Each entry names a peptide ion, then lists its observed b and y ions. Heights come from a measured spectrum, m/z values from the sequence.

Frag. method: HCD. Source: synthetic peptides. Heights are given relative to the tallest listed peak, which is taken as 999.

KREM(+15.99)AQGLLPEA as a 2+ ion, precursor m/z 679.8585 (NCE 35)
(316.150 999) = y3
(1043.567 207) = b9
(930.483 105) = b8
(465.745 103) = b8 2+
(219.098 73) = y2
(429.234 63) = y4
(522.287 39) = b9 2+
(409.203 32) = b7 2+
(817.398 28) = b7
(760.377 21) = b6
(285.203 13) = b2
(632.318 12) = b5
(561.281 11) = b4
(380.692 10) = b6 2+
(635.335 9) = b11 2+
(570.813 7) = b10 2+
(414.246 7) = b3
(727.398 3) = y7

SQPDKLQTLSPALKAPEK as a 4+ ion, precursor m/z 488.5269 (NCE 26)
(579.337 999) = y16 3+
(216.098 259) = b2
(427.261 176) = y8 2+
(853.514 117) = y8
(470.777 62) = y9 2+
(940.546 52) = y9
(147.113 39) = y1
(577.843 30) = y11 2+
(819.975 30) = y15 2+
(698.414 29) = y13 2+
(685.424 26) = y6
(572.340 26) = y5
(641.872 26) = y12 2+
(508.643 24) = y14 3+
(444.245 23) = y4
(762.461 19) = y14 2+
(527.319 18) = y10 2+
(546.986 17) = y15 3+
(373.208 16) = y3
(756.461 15) = y7
(1053.630 12) = y10
(343.216 7) = y6 2+
(669.357 5) = b6

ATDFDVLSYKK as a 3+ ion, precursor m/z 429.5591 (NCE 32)
(525.303 999) = y4
(638.387 821) = y5
(852.483 694) = y7
(737.456 414) = y6
(275.208 405) = y2
(173.092 340) = b2
(438.271 271) = y3
(500.279 179) = y8 2+
(999.551 176) = y8
(147.113 175) = y1
(557.793 120) = y9 2+
(550.214 78) = b5
(426.745 71) = y7 2+
(288.119 60) = b3
(319.697 49) = y5 2+
(608.316 44) = y10 2+
(263.155 44) = y4 2+
(1114.578 43) = y9
(649.283 26) = b6
(369.231 23) = y6 2+
(435.187 18) = b4

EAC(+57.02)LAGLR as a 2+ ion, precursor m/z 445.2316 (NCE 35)
(416.262 999) = y4
(529.346 529) = y5
(345.224 421) = y3
(689.376 292) = y6
(175.119 268) = y1
(361.118 59) = b3
(760.413 41) = y7
(201.087 37) = b2
(288.203 36) = y2
(208.634 2) = y4 2+
(265.176 2) = y5 2+
(474.202 1) = b4

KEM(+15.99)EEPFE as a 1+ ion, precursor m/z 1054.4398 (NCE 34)
(392.182 999) = y3
(663.265 769) = b5
(295.129 328) = y2
(534.223 209) = b4
(405.180 188) = b3
(907.387 145) = b7
(258.145 142) = b2
(521.224 89) = y4
(760.318 80) = b6
(148.060 37) = y1